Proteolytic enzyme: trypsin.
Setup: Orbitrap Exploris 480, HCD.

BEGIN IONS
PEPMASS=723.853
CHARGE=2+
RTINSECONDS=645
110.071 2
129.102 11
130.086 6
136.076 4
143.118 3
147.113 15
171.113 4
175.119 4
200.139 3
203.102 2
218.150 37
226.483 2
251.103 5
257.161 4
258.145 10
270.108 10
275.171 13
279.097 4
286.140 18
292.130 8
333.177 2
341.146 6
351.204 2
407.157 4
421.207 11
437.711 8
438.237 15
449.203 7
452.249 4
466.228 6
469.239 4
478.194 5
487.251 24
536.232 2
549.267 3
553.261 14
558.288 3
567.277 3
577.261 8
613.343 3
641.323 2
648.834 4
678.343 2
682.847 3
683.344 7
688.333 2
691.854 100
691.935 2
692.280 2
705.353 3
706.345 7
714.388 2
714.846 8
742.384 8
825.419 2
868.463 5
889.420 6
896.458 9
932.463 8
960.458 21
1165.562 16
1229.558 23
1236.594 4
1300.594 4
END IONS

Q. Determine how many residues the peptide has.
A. 14 residues in total.

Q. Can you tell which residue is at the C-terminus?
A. Lysine, K.

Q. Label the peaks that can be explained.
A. y1-H2O at 129.102, y1-NH3 at 130.086, y1 at 147.113, y2-H2O at 200.139, y2 at 218.150, internal PGD at 270.108, y3 at 333.177, internal APGD at 341.146, y5-H2O at 469.239, y5 at 487.251, y6 at 558.288, b6 at 613.343, y7-CH4SO at 641.323, p-CH4SO²⁺ at 691.854, a7 at 714.388, p-H2O²⁺ at 714.846, b7 at 742.384, b8-CH4SO at 825.419, b8 at 889.420, b9-CH4SO at 896.458, a9 at 932.463, b9 at 960.458, b12-CH4SO at 1165.562, b12 at 1229.558, b13-CH4SO at 1236.594, b13 at 1300.594

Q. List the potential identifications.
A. {"RLTGNAEM(ox)APGDAK": 0.99}

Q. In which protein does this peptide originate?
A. Large ribosomal subunit protein bL35 (rpmI, A0A2A2UGL2, Streptomyces albidoflavus), residues 43 to 56.